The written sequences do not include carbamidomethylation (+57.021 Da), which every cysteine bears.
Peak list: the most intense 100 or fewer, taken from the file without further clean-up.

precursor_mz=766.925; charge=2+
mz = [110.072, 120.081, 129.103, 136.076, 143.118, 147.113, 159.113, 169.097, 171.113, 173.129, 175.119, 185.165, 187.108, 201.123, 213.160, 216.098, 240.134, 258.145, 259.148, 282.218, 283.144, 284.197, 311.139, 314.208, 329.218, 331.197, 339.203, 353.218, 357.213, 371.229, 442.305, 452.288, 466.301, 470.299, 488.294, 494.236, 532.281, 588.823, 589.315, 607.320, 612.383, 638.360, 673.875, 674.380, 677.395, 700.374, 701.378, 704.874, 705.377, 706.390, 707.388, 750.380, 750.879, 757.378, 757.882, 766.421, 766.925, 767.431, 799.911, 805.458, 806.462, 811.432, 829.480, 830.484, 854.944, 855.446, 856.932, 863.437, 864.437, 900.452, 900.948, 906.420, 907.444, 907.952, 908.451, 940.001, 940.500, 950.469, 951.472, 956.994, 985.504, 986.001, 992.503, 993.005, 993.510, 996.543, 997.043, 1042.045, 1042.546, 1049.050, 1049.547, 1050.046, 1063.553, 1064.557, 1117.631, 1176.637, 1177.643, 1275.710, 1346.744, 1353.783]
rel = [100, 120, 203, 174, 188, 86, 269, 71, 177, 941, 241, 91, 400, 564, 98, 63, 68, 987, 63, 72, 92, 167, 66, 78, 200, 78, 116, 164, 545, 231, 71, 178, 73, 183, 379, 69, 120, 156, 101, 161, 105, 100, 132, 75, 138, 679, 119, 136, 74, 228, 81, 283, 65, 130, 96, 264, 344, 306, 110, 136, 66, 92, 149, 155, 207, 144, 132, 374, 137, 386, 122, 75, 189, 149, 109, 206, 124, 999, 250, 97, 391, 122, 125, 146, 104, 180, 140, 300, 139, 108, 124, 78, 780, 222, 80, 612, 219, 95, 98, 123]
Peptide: SVAVLLSYPDKNAR (confidence 99%)
PTMs: none
Molecular formula: C68H113N19O21
Matched intensity: 60%
Cleavages seen: 9 of 13
Neutral mass: 1531.835 Da
Order not shown by the fragments: S1-V2, P9-D10, K11-A13
Annotation: 950.469 y8, 258.145 b3, 173.129 int LS-CO, 1063.553 y9, 700.374 y6, 1176.637 y10, 201.123 int LS, 357.213 b4, 187.108 b2, 488.294 y4, 863.437 y7, 766.925 prec++, 767.431 prec++ 13C, 159.113 a2, 951.472 y8 13C, 175.119 y1, 1064.557 y9 13C, 1177.643 y10 13C, 329.218 a4, 143.118 int VA-CO, 470.299 b5, 452.288 b5-H2O, 171.113 int VA, 136.076 immonium Y, 284.197 int AVL, 588.823 y10++, 864.437 y7 13C, 673.875 y12++, 532.281 y9++, 701.378 y6 13C, 339.203 b4-H2O, 638.360 y11++, 1346.744 y12, 213.160 int VL, 1275.710 y11, 185.165 int VL-CO, 314.208 int LLS, 674.380 y12++ 13C, 169.097 b2-H2O, 442.305 a5, 240.134 b3-H2O, 259.148 b3 13C

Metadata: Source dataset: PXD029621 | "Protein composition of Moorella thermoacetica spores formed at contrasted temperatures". Material from Moorella thermoacetica ATCC 39073 was analysed. The sample: strain: ATCC 39073; material: spores; treatment: sporulation at 55 °C; medium: meat liver agar; extract: total spore protein extract. Digested with trypsin. Setup: Exactive Plus, HCD.